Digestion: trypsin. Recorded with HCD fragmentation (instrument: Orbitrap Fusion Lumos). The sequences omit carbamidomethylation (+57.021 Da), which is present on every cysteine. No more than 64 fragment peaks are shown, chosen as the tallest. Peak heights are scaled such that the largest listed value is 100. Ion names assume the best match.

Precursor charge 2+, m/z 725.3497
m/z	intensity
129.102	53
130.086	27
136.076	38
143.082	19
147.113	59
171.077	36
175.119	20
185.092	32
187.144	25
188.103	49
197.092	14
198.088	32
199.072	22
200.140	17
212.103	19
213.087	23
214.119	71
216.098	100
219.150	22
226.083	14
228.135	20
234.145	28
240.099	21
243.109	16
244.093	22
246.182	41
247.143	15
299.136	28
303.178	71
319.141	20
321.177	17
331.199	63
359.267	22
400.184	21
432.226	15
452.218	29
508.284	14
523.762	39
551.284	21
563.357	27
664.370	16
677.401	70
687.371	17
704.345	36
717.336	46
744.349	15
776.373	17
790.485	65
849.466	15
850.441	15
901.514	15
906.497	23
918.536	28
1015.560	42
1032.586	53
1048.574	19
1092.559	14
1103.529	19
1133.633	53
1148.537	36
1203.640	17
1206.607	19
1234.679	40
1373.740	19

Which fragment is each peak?
147.113,y1 +K
234.145,y2 +S
321.177,y3 +S
452.218,y4 +M
551.284,y5 +V
664.370,y6 +L
906.497,y8 +EL
1092.559,y10 +GE
1206.607,y11 +N
244.093,b2 +NE
129.102,y1-18
130.086,y1-17
226.083,b2-18
216.098,a2

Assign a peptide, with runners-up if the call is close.
* NENGEELLVMSSK (0.99)
Likely co-fragmented peptide: NTTTNQINGFIVK, charge 2, m/z 725.39; its peaks: y2 246.182, y3 359.267, y5 563.357, y6 677.401, y7 790.485, y8 918.536, y9 1032.586, y10 1133.633, y11 1234.679